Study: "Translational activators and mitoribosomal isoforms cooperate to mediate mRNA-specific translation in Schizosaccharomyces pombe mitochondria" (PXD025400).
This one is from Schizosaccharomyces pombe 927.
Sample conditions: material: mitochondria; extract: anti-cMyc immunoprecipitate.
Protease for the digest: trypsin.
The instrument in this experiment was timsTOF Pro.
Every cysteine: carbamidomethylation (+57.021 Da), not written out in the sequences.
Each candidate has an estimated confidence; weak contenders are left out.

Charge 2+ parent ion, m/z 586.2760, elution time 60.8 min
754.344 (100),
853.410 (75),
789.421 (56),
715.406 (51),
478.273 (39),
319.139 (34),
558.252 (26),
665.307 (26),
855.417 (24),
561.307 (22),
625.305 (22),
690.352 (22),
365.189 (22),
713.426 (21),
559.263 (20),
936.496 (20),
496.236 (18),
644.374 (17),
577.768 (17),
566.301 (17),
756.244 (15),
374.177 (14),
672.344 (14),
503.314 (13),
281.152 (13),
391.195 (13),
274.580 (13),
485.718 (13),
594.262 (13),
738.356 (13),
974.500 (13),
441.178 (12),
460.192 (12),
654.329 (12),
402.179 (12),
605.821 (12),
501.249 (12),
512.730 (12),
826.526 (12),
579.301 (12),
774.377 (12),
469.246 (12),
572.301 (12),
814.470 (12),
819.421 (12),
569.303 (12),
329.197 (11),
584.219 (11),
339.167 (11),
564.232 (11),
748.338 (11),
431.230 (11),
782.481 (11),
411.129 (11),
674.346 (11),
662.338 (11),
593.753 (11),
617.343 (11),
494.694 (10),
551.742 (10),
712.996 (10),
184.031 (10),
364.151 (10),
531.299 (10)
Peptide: NGFVEM[+15.9949]ISMK
Reliability: 0.95
Molecular formula: C50H82N12O16S2
Calculated monoisotopic mass: 1170.5413 Da
Precursor mass error: -3.3 ppm
Intensity explained: 35%
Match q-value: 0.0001
Source protein: Uncharacterized protein C637.03 (SPAC637.03, O94440)
Location: 133-142
Protein's organism: Schizosaccharomyces pombe
Residues the ladder does not order: N1-F3, S8-K10
Marked peaks: 754.34 y6 | 853.41 y7 | 789.42 y7-CH4SO | 478.27 y4 | 319.14 b3 | 561.31 y5-CH4SO | 625.31 y5 | 690.35 y6-CH4SO | 365.19 y3 | 577.77 prec-NH3^2